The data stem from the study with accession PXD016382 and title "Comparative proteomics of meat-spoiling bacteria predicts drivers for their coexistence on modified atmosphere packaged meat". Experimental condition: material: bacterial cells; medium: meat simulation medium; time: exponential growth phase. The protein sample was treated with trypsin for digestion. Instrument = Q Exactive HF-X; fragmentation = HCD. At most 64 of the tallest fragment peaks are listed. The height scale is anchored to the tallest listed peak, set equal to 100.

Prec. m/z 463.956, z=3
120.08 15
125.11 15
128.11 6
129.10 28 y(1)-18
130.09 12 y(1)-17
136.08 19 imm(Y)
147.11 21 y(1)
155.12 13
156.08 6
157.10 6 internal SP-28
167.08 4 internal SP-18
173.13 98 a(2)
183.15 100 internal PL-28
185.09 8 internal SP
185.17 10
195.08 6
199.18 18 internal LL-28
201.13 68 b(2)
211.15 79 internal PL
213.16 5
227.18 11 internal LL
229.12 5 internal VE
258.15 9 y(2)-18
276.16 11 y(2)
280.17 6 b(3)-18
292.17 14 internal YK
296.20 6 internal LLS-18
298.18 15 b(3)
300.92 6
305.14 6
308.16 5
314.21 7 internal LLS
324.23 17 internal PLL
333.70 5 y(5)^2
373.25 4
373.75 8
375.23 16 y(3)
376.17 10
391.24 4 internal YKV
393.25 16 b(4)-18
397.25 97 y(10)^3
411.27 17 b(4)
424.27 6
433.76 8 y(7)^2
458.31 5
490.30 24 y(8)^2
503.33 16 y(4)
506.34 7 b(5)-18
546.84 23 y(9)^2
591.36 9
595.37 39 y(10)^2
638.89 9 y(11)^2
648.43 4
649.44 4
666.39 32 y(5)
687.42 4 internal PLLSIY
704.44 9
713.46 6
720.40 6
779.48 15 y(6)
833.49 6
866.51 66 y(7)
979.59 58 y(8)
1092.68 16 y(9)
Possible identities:
* LSPLLSIYKVEK (99%)
Modifications: none | Theoretical neutral mass: 1388.8279 Da | Share of listed intensity explained: 86% | Bonds covered: 11 of 11 | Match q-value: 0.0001 | From protein: Aldehyde-alcohol dehydrogenase (adhE, A0AB35G039) | Location: 362-373 | Protein's organism: Leuconostoc gelidum | Observed mass: 1388.846 Da